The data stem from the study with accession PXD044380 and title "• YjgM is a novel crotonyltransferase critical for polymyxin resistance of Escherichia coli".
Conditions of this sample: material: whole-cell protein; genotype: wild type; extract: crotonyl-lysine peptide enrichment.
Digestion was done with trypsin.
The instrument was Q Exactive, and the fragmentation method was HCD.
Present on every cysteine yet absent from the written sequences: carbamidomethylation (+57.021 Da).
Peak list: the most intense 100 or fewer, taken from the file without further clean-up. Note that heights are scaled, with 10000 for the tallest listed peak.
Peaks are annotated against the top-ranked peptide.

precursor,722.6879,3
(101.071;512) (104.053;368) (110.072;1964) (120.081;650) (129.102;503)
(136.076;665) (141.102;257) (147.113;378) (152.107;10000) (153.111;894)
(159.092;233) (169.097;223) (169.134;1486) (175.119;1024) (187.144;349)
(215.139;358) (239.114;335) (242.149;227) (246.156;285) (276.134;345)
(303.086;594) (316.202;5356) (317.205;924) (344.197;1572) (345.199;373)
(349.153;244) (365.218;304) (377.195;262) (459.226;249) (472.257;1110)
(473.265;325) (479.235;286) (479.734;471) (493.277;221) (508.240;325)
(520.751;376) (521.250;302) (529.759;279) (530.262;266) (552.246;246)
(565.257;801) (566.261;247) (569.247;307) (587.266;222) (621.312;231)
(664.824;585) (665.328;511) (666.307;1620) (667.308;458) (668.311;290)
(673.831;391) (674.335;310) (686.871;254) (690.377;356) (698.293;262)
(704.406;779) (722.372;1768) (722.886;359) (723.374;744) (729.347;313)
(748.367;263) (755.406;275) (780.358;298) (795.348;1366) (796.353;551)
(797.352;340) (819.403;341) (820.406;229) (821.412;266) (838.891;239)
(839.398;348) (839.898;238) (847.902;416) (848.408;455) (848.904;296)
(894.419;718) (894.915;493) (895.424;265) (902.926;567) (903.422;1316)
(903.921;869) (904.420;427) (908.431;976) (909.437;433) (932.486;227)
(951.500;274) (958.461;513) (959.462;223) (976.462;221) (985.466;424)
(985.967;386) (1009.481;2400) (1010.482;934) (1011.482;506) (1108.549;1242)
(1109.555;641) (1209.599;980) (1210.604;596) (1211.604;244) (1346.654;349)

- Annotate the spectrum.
  * 175.119 = y1
* 246.156 = y2
* 377.195 = y3
* 508.240 = y4
* 565.257 = y5
* 666.307 = y6
* 795.348 = y7
* 908.431 = y8
* 1009.481 = y9
* 1108.549 = y10
* 1209.599 = y11
* 1346.654 = y12
* 673.831 = y12 2+
* 847.902 = y15 2+
* 985.466 = y17 2+
* 344.197 = b2
* 472.257 = b3
* 479.235 = b7 2+
* 529.759 = b8 2+
* 664.824 = y12-H2O 2+
* 729.347 = y13-NH3 2+
* 838.891 = y15-H2O 2+
* 839.398 = y15-NH3 2+
* 902.926 = y16-H2O 2+
* 903.422 = y16-NH3 2+
* 976.462 = y17-H2O 2+
* 520.751 = b8-H2O 2+
* 169.134 = a1
* 316.202 = a2
* 187.144 = int. TL-CO
* 215.139 = int. TL
* 239.114 = int. HT
* 276.134 = int. FQ
* 349.153 = int. QYG
* 101.071 = Q immonium
* 104.053 = M immonium
* 110.072 = H immonium
* 120.081 = F immonium
* 136.076 = Y immonium
* 317.205 = a2 isotope
* 345.199 = b2 isotope
* 521.250 = b8-H2O 2+ isotope
* 530.262 = b8 2+ isotope
* 566.261 = y5 isotope
* 665.328 = y12-H2O 2+ isotope
* 667.308 = y6 isotope
* 668.311 = y6 2nd isotope
* 674.335 = y12 2+ isotope
* 796.353 = y7 isotope
* 797.352 = y7 2nd isotope
* 839.898 = y15-NH3 2+ isotope
* 848.408 = y15 2+ isotope
* 848.904 = y15 2+ 2nd isotope
* 903.921 = y16-NH3 2+ isotope
* 904.420 = y16-NH3 2+ 2nd isotope
* 909.437 = y8 isotope
* 985.967 = y17 2+ isotope
* 1010.482 = y9 isotope
* 1011.482 = y9 2nd isotope
* 1109.555 = y10 isotope
* 1210.604 = y11 isotope
* 1211.604 = y11 2nd isotope

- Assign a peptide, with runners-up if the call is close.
  K[+68.0262]FQYGQHTVTLETGMMAR - high

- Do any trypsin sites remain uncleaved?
  Missed sites: 0.